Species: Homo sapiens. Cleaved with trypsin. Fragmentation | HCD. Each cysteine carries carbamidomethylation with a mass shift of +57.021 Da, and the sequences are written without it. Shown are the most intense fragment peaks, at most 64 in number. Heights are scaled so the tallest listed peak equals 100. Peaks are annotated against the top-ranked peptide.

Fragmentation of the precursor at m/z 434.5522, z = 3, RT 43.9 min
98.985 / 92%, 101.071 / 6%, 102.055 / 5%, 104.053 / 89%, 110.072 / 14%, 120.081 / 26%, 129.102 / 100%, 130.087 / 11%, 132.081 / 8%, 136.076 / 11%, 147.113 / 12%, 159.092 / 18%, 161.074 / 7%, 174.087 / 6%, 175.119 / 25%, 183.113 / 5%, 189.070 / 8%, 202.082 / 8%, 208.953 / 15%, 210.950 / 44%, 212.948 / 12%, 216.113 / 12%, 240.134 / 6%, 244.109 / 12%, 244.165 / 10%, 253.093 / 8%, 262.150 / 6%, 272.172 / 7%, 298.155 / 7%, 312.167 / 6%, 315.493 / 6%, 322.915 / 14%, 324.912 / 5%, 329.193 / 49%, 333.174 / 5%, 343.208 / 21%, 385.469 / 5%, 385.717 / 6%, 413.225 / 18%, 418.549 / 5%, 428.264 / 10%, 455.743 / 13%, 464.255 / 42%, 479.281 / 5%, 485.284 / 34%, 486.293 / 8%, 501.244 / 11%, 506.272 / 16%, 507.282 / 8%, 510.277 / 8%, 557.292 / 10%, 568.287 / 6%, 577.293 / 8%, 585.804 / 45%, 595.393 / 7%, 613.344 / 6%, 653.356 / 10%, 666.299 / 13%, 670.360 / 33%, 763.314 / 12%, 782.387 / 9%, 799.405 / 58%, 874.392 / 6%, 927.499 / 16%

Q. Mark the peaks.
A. y1+ +R at 175.12, y2+ +P at 272.17, y3+ +G at 329.19, y4+ +V at 428.26, y5+ +G at 485.28, y6+ +Q at 613.34, y7+ +G at 670.36, y8+ +E at 799.41, y9+ +K at 927.50, y9++ at 464.26, y10++ +W at 557.29, y11++ +G at 585.80, b2+ +MG at 189.07, b8+ at 874.39, y3-NH3+ at 312.17, y8-NH3+ at 782.39, y9-NH3++ at 455.74, y11-NH3++ at 577.29, a2+ at 161.07, int GW-CO at 216.11, int GW at 244.11, int GWKE at 501.24, imm. Q at 101.07, imm. E at 102.06, imm. M at 104.05, imm. W at 159.09

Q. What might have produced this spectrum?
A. MGWKEGQGVGPR, 0.99

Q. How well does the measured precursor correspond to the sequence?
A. Computed m/z 434.5522, giving +0.1 ppm error.

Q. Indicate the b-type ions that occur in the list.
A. b2 and b8.

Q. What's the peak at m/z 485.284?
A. The ion y5+ gives the peak at m/z 485.284; it corresponds to the last 5 residues (GVGPR), charge 1+.